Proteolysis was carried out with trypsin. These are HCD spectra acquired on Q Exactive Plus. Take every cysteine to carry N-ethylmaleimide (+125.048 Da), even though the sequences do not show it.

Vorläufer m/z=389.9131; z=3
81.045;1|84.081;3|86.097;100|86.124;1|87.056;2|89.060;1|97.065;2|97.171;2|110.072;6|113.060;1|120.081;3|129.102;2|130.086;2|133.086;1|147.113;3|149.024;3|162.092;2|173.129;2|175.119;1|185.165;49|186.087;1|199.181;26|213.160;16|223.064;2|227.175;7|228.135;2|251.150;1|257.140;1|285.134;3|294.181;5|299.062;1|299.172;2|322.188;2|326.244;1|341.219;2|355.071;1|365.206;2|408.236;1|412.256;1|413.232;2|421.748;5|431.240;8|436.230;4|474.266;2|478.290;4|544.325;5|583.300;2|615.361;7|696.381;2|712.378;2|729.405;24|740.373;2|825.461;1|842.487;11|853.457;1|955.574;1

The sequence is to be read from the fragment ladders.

The precursor ion (m/z 389.9131, charge 3+) has a neutral mass of 1166.717 Da.

The y series is read from the C-terminus and starts from water plus a proton (19.018):
y1 147.113: +128.095 = K
y2 294.181: +147.068 = F
y3 431.240: +137.059 = H
y4 544.325: +113.085 = L/I
y5 615.361: +71.036 = A
y6 729.405: +114.044 = N
y7 842.487: +113.082 = L/I
y8 955.574: +113.087 = L/I
From the end of the y ladder to the whole peptide (MH+): 212.15 = a gap (could be L/I + V, in either order)

In the b series, reading runs from the N-terminus and begins at a proton (1.007):
b2 213.160: +212.153 = a gap (could be L/I + V, in either order)
b3 326.244: +113.084 = L/I

Partial sequence: [212.153]LLNALHFK. Read L as L or I.

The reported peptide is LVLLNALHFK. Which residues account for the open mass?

Gap 212.153 -> LV (212.152)
The whole peptide comes to 1166.718 Da, against 1166.717 measured.

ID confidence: high
Fragment matches: 84.081 K-NH3 immonium | 86.097 L/I immonium | 87.056 N immonium | 110.072 H immonium | 120.081 F immonium | 129.102 y1-H2O | 130.086 y1-NH3 | 147.113 y1 | 185.165 a2 | 186.087 int(NA) | 199.181 int(LL-CO) | 213.160 b2 | 227.175 int(LL) | 228.135 int(LN) | 251.150 int(LH) | 257.140 int(HF-CO) | 285.134 int(HF) | 294.181 y2 | 299.172 int(LNA) | 322.188 int(ALH) | 326.244 b3 | 341.219 int(LLN) | 365.206 y6++ | 412.256 int(LLNA) | 413.232 y7-NH3++ | 421.748 y7++ | 431.240 y3 | 436.230 int(NALH) | 478.290 y8++ | 544.325 y4 | 615.361 y5 | 712.378 y6-NH3 | 729.405 y6 | 825.461 y7-NH3 | 842.487 y7 | 955.574 y8